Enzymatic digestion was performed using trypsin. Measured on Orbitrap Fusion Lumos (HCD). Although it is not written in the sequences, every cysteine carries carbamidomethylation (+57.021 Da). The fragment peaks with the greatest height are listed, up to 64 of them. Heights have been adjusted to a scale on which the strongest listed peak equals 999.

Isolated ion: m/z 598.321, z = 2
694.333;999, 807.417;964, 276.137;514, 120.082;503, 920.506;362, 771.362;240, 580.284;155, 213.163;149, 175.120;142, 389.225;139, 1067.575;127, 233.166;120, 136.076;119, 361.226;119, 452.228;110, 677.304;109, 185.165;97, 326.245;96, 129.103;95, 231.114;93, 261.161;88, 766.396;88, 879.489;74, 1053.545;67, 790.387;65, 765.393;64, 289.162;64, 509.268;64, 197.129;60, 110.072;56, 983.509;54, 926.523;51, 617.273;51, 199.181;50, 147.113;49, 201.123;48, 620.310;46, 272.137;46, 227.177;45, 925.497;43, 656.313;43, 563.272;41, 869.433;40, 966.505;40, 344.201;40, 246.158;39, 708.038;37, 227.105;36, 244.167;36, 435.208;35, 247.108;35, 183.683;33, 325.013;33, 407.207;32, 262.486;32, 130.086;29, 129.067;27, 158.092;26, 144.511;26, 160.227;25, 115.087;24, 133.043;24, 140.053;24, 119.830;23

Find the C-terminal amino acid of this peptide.
Arginine (R)

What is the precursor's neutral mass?
Mass (neutral) 1194.627 Da, computed as (m/z − 1.00728) × 2.

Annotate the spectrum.
y1 175.12, y2 289.16, y3 452.23, y4 580.28, y5 694.33, y6 807.42, y7 920.51, y8 1067.58, b2 129.07, b3 276.14, b4 389.23, y1-NH3 158.09, y2-NH3 272.14, y3-NH3 435.21, y5-NH3 677.30, y6-NH3 790.39, a4 361.23, int(LI-CO) 199.18, int(LI) 227.18, int(FL-CO) 233.17, int(FL) 261.16, imm(F) 120.08, imm(Y) 136.08

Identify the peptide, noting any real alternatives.
GAFLINQYNR, 99%

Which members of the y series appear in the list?
y1, y2, y3, y4, y5, y6, y7 and y8.